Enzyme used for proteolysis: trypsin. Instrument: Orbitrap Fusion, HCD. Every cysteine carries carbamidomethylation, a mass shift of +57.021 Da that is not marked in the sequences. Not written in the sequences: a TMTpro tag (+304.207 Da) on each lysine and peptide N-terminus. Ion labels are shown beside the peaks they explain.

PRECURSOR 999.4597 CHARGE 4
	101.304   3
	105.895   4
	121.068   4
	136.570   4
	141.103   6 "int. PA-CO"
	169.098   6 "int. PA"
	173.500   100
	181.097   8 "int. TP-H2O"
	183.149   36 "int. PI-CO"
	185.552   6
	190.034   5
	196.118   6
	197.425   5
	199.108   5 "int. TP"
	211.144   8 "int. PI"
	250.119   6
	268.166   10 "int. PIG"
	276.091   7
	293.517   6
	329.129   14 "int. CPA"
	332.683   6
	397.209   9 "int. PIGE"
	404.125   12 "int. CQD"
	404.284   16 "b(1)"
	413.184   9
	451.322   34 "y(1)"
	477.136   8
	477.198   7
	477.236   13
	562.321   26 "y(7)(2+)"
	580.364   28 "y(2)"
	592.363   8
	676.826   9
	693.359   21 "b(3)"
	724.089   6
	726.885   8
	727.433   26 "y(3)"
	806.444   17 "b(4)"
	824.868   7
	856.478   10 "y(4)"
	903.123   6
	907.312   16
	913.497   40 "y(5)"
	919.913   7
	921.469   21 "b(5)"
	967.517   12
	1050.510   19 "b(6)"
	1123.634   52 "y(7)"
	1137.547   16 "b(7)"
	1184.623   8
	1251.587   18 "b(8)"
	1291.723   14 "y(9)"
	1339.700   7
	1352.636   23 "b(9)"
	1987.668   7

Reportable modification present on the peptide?
Yes, it is modified: oxidation on M11.

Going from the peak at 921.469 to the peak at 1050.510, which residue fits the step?
The gap equals 129.041 and corresponds to glutamate (E), which has a residue mass of 129.043.

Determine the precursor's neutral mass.
It is 3993.810 Da, since (m/z − 1.00728) × 4 gives that value.

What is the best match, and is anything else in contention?
VCELDESNTPM(+15.99)CVCQDPTSCPAPIGEFEK
Assignment confidence: 99%

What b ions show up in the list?
b1, b3, b4, b5, b6, b7, b8 and b9.

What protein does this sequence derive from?
SPARC (Sparc, P07214), residues 81 to 109.